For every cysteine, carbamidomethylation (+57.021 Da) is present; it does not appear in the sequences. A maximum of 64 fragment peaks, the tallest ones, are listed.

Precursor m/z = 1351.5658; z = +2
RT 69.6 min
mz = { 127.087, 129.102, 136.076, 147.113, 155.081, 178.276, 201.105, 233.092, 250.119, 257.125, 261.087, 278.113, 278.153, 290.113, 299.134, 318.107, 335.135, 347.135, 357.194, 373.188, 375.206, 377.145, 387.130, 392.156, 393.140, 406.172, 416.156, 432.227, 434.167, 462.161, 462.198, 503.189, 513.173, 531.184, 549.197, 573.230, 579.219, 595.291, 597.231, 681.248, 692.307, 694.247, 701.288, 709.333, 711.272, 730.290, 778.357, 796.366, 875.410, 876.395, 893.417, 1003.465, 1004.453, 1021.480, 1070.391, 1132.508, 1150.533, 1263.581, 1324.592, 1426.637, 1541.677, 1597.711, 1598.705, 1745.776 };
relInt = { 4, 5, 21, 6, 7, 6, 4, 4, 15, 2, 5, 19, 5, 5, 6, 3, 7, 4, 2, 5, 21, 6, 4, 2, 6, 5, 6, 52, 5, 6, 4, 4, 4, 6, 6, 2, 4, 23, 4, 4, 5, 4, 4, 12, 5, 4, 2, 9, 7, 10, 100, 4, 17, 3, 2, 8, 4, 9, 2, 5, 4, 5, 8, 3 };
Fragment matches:
893.417,y8
432.227,y4
595.291,y5
375.206,y3
136.076,immonium Y
278.113,b2
1004.453,y9-17
250.119,a2
709.333,y6
876.395,y8-17
1263.581,y11
796.366,y7
1598.705,y14 iso1
1132.508,y10-17
875.410,y8-18
335.135,b3
155.081,int. GP
462.161,b5-17
147.113,y1
549.197,b6-17
377.145,int. NDF
299.134,int. PSN
393.140,int. YND
261.087,b2-17
1426.637,y12
692.307,y6-17
129.102,y1-18
434.167,int. NDFG
1597.711,y14
278.153,y2
406.172,int. YNQ
711.272,b7-18
1003.465,y9-18
462.198,int. PSNY
127.087,int. GP-28
1021.480,y9
318.107,b3-17
778.357,y7-18
357.194,y3-18
257.125,int. QQ
392.156,int. NYN
Call: NYGSGSYNDFGNYNQQPSNYGPMK
Match probability: 99%
Modifications: none; Calculated monoisotopic mass: 2701.1139 Da; Error: +1.1 ppm; Matched intensity: 83%; Bond coverage: 14 of 23; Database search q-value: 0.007; Measured neutral mass: 2701.117 Da

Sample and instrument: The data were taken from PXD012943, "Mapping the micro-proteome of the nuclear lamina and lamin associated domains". Sample source (organism): Mus musculus. The proteins underwent trypsin digestion. The peptide ions were fragmented by HCD; the mass spectrometer was LTQ Orbitrap.